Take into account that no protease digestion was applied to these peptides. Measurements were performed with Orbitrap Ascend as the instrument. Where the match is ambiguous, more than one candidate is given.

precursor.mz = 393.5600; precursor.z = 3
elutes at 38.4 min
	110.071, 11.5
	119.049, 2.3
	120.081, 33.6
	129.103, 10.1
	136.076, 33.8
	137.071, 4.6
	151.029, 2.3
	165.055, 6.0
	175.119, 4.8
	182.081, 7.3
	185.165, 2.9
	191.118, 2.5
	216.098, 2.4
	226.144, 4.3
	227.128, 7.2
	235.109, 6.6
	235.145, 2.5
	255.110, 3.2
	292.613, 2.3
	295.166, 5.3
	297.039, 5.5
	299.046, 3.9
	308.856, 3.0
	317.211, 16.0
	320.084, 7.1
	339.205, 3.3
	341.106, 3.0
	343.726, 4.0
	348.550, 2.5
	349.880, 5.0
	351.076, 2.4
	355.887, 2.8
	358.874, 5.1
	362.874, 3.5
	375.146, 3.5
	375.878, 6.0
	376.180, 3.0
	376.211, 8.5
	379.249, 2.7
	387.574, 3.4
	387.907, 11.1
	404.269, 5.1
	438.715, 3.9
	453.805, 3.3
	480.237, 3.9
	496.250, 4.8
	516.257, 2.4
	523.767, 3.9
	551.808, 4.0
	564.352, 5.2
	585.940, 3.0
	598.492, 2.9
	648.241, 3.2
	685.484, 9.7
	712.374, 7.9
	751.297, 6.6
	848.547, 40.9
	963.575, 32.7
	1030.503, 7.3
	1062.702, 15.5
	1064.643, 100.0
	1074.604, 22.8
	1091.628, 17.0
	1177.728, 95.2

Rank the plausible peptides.
SQDKRLRLY (99%)

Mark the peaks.
Y immonium (136.076); y1 (182.081); b2 (216.098); y2 (295.166); y4 (564.352); y6 (848.547); y7 (963.575); y8-NH3 (1074.604); y8 (1091.628)

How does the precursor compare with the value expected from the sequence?
The error is +1.2 ppm relative to the theoretical m/z of 393.5595.